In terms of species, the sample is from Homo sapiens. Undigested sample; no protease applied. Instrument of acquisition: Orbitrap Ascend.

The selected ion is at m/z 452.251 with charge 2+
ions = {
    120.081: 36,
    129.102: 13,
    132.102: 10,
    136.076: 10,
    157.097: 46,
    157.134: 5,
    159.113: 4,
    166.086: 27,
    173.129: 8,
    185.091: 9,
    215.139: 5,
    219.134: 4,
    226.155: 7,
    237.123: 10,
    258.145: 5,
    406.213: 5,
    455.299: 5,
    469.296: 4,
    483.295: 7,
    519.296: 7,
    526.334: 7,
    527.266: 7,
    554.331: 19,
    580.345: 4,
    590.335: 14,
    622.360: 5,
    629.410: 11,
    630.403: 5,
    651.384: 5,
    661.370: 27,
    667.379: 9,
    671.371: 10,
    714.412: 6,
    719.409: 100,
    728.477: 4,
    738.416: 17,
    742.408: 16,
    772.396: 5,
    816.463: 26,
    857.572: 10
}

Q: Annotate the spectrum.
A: 120.081 imm. F, 157.097 a2, 166.086 y1, 185.091 b2, 226.155 internal PK, 237.123 y2, 258.145 internal SGL, 483.295 internal PKSGL, 554.331 internal PKSGLA, 580.345 internal PPKSGL, 622.360 y6, 667.379 b7, 719.409 y7, 738.416 b8, 816.463 y8

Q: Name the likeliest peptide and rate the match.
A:
* SPPKSGLAF (0.98)

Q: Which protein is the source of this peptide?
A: F-box/WD repeat-containing protein 9 (FBXW9, Q5XUX1), residues 39 to 47.

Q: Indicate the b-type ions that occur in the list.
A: b2, b7 and b8.

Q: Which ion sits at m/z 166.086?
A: Ion y1 is the peak at m/z 166.086: the last residue (F), charge 1+.